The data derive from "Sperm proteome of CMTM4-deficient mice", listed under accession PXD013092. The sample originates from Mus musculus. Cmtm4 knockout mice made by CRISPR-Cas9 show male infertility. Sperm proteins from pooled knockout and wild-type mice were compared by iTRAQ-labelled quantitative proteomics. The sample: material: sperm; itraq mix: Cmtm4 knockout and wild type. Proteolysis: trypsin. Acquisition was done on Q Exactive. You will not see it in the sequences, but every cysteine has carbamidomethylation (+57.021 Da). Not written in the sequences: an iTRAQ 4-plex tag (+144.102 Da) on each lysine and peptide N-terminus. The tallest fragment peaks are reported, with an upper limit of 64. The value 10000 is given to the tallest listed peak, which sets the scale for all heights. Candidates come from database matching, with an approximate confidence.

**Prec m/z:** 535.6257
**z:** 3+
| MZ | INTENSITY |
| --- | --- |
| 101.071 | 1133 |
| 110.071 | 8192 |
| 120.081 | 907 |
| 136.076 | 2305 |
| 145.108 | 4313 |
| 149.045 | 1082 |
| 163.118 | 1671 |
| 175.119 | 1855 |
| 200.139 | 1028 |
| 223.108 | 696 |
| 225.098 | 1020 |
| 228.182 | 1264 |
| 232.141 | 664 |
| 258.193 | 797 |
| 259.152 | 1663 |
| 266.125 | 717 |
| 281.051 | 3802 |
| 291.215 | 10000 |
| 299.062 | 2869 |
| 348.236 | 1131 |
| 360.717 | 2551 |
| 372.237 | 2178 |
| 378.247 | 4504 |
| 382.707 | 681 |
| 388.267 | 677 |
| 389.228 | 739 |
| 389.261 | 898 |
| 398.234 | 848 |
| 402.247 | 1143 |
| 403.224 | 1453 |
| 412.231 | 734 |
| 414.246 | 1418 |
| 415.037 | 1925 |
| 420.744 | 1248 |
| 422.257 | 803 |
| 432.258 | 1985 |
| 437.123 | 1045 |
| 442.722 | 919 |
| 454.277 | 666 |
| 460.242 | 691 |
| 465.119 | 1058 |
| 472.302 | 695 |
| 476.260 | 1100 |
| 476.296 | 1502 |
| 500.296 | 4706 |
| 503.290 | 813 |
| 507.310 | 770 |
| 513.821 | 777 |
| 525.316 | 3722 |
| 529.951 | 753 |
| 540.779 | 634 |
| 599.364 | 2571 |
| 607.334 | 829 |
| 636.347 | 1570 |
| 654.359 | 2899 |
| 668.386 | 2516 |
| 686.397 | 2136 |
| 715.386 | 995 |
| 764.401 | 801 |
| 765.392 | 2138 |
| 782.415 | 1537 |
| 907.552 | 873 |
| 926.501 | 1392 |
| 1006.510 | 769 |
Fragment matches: 291.215 is y1; 110.071 is imm(H); 500.296 is b3; 378.247 is y2; 145.108 is whole tag; 525.316 is y3; 654.359 is y4; 599.364 is b4; 668.386 is b5-H2O; 372.237 is b2; 765.392 is y5-NH3; 686.397 is b5; 259.152 is b1; 636.347 is y4-H2O; 782.415 is y5; 403.224 is b6-H2O++; 101.071 is imm(Q); 476.260 is b7++; 225.098 is SH internal; 120.081 is imm(F); 764.401 is y5-H2O; 507.310 is y3-H2O; 1006.510 is y7; 529.951 is parent-NH3+++; 412.231 is b6++; 266.125 is HQ internal; 472.302 is a3; 460.242 is y6++; 382.707 is y5-H2O++; 540.779 is b8++
Best match: NIQVSHQEFSK
Conf.: very strong, 99%
PTMs: only the fixed ones | Elemental formula: C65[13C]6H113N19[15N]2O21 | Error: -0.6 ppm | Matched intensity: 60% | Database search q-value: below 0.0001 | From protein: Programmed cell death 6-interacting protein (Pdcd6ip, Q9WU78) | Location: 628-638 | Taxon: Mus musculus | Observed mass: 1603.855 Da | Order not shown by the fragments: none